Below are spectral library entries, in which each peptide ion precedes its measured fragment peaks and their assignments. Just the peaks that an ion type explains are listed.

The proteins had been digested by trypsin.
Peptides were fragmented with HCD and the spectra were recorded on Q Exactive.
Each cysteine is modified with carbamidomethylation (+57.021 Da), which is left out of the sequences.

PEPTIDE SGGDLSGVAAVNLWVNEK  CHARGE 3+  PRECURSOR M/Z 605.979
<pre>
129.103: 31 <y1-H2O>
145.061: 17 <b2>
147.113: 25 <y1>
159.092: 39 <imm. W>
200.140: 22 <int. NL-CO>
214.119: 15 <int. VN>
228.135: 17 <int. NL>
276.155: 16 <y2>
317.110: 30 <b4>
373.173: 29 <y3-NH3>
390.199: 65 <y3>
414.216: 19 <int. NLW>
489.268: 77 <y4>
574.245: 17 <b7>
655.300: 20 <b8-H2O>
673.316: 29 <b8>
675.348: 100 <y5>
726.346: 18 <b9-H2O>
744.351: 26 <b9>
788.434: 30 <y6>
797.377: 16 <b10-H2O>
815.391: 23 <b10>
885.453: 18 <y7-NH3>
902.477: 64 <y7>
1001.548: 28 <y8>
</pre>
Confidence in the match: secure, 99%